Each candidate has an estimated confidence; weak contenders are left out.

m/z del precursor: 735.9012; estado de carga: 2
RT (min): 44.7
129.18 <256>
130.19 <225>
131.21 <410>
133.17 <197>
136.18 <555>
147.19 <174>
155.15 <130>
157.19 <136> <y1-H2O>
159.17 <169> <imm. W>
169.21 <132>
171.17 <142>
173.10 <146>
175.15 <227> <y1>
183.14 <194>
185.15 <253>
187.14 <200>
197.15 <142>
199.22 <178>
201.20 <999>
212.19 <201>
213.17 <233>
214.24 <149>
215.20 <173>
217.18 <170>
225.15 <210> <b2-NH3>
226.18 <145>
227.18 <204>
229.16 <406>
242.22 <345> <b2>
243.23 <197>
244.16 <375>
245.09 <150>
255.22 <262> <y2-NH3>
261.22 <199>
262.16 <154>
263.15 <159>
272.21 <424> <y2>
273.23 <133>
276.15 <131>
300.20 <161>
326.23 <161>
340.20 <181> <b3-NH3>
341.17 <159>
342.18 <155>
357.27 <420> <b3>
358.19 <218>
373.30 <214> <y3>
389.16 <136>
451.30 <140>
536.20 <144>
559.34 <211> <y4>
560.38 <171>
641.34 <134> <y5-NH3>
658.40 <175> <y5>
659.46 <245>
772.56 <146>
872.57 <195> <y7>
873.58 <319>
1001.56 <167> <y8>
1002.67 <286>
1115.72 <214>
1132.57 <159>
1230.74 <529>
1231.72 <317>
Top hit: LQDLETLVWTPR - 0.99
Modifications: none
Theoretical neutral mass: 1469.7878 Da
Precursor error: +0.0 ppm
Explained intensity: 24%
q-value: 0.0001
Species: Apis mellifera
Residues the ladder does not order: L1-Q2, T6-L7

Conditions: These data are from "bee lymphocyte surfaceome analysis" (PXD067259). The material is from Apis mellifera. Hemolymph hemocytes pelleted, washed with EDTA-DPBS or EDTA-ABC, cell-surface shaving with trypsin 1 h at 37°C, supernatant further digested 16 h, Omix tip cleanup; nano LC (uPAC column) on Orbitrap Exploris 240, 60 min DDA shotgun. The sample: material: hemocytes; extract: cell-surface tryptic shaving peptides. Protein cleavage by trypsin. Instrument: Orbitrap Exploris 240 (fragmentation by HCD). Fragment masses are of low resolution, good to about 0.5 m/z.